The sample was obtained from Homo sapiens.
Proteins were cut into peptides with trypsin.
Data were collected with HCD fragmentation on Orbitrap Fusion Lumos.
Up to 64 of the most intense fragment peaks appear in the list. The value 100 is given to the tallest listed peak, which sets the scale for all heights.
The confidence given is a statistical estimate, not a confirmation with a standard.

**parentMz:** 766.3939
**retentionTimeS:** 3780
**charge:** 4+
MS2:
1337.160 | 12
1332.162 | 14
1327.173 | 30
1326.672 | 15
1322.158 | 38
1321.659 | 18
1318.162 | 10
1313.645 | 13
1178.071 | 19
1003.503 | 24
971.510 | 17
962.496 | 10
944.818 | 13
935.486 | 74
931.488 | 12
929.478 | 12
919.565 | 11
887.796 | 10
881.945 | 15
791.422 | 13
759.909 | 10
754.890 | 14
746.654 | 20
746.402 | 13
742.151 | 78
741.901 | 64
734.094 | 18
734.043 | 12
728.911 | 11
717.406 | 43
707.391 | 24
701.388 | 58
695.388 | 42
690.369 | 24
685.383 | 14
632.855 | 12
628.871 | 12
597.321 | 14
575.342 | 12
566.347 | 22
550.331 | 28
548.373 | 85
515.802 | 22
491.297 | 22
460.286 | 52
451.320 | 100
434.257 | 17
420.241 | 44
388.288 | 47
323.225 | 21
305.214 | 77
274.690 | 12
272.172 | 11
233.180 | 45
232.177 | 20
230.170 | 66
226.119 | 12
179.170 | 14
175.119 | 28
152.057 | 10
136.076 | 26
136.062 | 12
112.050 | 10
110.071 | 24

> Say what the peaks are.
305.214 -> tag ion, 420.241 -> b1, 451.320 -> y1, 491.297 -> b3²⁺, 566.347 -> y2, 575.342 -> b5-H3PO4²⁺, 628.871 -> y5²⁺, 632.855 -> b6-H3PO4²⁺, 690.369 -> b7-H3PO4²⁺, 695.388 -> y3, 728.911 -> y7²⁺, 741.901 -> prec-H3PO4⁴⁺, 742.151 -> prec-H3PO4⁴⁺+i, 754.890 -> b8-H3PO4²⁺, 1313.645 -> y14-NH3²⁺, 1322.158 -> y14²⁺

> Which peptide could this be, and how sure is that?
(tmtpro)-DK(tmtpro)EVS(ph)DDEAEEK(tmtpro)EDK(tmtpro), probability 99%

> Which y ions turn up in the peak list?
y1, y2, y3, y5, y7 and y14.